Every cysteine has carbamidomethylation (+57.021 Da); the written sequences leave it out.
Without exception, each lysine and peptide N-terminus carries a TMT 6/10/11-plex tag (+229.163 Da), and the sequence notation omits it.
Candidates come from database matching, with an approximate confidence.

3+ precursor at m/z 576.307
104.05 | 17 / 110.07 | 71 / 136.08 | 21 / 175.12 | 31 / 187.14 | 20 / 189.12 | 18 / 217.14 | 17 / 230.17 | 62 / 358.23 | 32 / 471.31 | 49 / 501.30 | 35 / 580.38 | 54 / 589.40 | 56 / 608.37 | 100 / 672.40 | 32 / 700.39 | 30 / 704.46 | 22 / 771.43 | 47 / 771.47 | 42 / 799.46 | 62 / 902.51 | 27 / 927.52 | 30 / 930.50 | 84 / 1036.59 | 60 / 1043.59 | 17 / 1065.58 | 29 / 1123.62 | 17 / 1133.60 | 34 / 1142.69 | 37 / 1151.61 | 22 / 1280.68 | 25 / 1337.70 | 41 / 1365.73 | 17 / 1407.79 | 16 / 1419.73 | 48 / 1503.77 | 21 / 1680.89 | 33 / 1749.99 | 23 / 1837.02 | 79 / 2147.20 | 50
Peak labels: 110.07 imm. H | 136.08 imm. Y | 189.12 y2 | 230.17 cleaved tag | 358.23 b1 | 471.31 b2 | 580.38 a3 | 608.37 b3 | 771.43 b4 | 927.52 b6 | 1123.62 a8 | 1133.60 b8-H2O | 1151.61 b8 | 1419.73 b11-H2O
Putative IDs:
1. QLHYVGHSQGTTIG (prob. 0.99)
Modified residues: only the fixed ones
Share of listed intensity explained: 40%
Bonds covered: 7 of 13
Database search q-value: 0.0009
Peptide ends: one end was not made by the enzyme

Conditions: This one is from Homo sapiens. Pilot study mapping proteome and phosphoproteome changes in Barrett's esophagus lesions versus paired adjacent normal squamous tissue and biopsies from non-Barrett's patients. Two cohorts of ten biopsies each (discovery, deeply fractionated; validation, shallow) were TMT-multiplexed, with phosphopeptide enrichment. Recorded for this sample: material: esophageal biopsy; multiplexed: Barrett's esophagus, paired adjacent normal and non-Barrett's control biopsies. Peptides were generated by digestion with trypsin. Data acquired on Q Exactive HF-X. Fragment m/z values are singly charged equivalents where a charge could be assigned, and as recorded otherwise.